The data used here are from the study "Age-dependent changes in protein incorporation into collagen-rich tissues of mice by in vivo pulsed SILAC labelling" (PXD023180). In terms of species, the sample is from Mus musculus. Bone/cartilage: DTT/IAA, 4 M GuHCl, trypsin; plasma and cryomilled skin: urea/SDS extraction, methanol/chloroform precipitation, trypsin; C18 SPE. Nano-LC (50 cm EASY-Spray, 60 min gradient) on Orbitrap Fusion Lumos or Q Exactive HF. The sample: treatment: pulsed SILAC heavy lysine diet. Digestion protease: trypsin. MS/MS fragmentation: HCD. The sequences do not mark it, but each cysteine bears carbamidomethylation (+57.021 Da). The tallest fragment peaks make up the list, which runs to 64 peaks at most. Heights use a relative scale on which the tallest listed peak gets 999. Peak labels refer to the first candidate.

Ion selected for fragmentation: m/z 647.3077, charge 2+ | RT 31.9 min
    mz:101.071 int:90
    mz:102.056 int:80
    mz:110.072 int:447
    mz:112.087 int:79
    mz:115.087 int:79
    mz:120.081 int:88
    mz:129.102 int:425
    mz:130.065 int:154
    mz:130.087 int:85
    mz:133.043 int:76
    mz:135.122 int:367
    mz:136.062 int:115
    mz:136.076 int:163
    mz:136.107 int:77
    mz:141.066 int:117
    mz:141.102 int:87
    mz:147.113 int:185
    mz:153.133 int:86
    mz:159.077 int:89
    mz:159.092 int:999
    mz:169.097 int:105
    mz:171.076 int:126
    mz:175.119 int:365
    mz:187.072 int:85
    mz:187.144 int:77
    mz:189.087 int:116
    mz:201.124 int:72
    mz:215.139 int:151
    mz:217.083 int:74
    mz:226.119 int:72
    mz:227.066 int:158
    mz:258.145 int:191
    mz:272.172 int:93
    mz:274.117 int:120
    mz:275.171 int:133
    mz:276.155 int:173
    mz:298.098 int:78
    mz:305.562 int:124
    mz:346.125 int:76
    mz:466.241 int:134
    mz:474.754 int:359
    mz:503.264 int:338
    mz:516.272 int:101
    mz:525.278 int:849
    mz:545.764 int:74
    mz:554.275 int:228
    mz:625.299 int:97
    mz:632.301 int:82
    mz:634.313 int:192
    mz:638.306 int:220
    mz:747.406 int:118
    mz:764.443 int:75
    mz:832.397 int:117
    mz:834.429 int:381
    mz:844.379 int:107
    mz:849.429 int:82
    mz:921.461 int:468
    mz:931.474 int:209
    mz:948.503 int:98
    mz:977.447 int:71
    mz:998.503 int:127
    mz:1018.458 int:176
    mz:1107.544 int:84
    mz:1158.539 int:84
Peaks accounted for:
* 102.056 = E immonium
* 112.087 = R-NH3 immonium
* 129.102 = y1-H2O
* 130.087 = y1-NH3
* 147.113 = y1
* 159.077 = a2
* 159.092 = W immonium
* 187.072 = b2
* 258.145 = y2-H2O
* 276.155 = y2
* 545.764 = y9-NH3^2+
* 554.275 = y9^2+
* 634.313 = y5
* 638.306 = precursor-H2O^2+
* 747.406 = y6
* 834.429 = y7
* 921.461 = y8
* 1018.458 = b9
* 1107.544 = y9
Hits: {"ADWSSLSRDEK": "99%"}
PTMs: none; Monoisotopic mass: 1292.5997 Da; Error: +0.9 ppm; Matched intensity: 39%; From protein: Cytochrome c oxidase subunit 4 isoform 1, mitochondrial (Cox4i1, P19783); Precursor neutral mass: 1292.601 Da; Order taken from the database: A1-D2, S7-D9